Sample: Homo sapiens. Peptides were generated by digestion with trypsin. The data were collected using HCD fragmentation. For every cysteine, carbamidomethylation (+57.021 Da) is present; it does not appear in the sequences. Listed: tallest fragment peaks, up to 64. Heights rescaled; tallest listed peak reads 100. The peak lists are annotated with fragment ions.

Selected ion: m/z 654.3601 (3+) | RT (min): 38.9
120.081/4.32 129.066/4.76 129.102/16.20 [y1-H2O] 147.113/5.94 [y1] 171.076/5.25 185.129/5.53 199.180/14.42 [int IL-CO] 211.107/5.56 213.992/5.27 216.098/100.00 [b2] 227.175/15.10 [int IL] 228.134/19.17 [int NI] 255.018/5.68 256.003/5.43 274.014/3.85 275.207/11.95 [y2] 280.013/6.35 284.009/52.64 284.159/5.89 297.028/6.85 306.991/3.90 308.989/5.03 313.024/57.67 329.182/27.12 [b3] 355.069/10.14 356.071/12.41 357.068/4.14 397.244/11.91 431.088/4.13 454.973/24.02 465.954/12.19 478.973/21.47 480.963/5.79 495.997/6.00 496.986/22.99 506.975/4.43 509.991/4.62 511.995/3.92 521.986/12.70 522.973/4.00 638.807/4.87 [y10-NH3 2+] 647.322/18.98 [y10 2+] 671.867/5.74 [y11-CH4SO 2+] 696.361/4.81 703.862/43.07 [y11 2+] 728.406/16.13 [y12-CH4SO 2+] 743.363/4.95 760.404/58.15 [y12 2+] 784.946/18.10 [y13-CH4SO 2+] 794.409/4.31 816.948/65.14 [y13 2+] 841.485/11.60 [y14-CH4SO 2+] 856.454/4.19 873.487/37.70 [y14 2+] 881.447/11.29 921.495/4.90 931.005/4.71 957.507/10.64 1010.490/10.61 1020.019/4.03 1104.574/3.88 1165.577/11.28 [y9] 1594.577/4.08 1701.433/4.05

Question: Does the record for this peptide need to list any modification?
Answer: Yes, the peptide bears oxidation on M12.

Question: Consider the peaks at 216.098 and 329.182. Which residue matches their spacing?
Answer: The gap equals 113.084 and corresponds to leucine or isoleucine (L/I), which has a residue mass of 113.084.

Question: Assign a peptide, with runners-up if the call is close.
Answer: TNILLIQDEKEM[Oxidation]LEKK
Conf.: 0.99
Other candidates: none close

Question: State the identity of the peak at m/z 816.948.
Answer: The peak at m/z 816.948 is the ion y13 2+, which here means the last 13 residues (LLIQDEKEMLEKK), charge 2+.

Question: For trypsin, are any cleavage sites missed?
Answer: The number of missed sites is 2: after K10 and K15.

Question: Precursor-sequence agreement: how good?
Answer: That is an error of +1.7 ppm, since the calculated m/z is 654.3590.

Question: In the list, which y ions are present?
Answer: y1, y2, y9, y10, y11, y12, y13 and y14.